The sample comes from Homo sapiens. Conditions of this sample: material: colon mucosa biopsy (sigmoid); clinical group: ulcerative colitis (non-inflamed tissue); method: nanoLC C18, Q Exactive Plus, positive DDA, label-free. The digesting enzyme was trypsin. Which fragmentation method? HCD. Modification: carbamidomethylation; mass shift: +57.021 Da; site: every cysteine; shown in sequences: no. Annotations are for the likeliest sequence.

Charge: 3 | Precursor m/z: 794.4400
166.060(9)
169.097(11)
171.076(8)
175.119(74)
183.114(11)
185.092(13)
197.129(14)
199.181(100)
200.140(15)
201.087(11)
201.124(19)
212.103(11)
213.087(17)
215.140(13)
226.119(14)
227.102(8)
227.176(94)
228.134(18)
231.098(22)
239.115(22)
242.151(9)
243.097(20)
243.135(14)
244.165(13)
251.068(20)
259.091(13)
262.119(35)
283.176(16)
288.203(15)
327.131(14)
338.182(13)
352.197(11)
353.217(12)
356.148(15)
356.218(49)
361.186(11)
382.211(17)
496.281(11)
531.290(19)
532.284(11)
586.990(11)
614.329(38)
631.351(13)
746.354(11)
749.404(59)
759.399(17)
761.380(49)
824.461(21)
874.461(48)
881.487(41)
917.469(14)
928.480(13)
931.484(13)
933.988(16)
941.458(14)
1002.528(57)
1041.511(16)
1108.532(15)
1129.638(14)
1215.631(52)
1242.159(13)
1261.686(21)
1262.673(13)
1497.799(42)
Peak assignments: 175.119 y1+ +R | 288.203 y2+ +I | 531.290 y4+ +NE | 761.380 y6+ +TE | 874.461 y7+ +L | 1002.528 y8+ +Q | 1215.631 y10+ +NV | 1497.799 y13+ +PGK | 749.404 y13++ | 227.176 b2+ +LL | 356.218 b3+ +E | 631.351 b12-H2O++ | 199.181 a2+ | 197.129 internal LT-H2O | 200.140 internal VQ-CO | 213.087 internal TE-H2O | 215.140 internal LT | 228.134 internal VQ | 231.098 internal TE | 242.151 internal QL | 243.135 internal LE | 283.176 internal PGK
Suggested sequence: LLEVQGSRPGKNVQLTENEIR picked at isotope +1
Est. probability: 0.90
Formula: C101H174N32O34
Bond coverage: 10 of 20
Species: Homo sapiens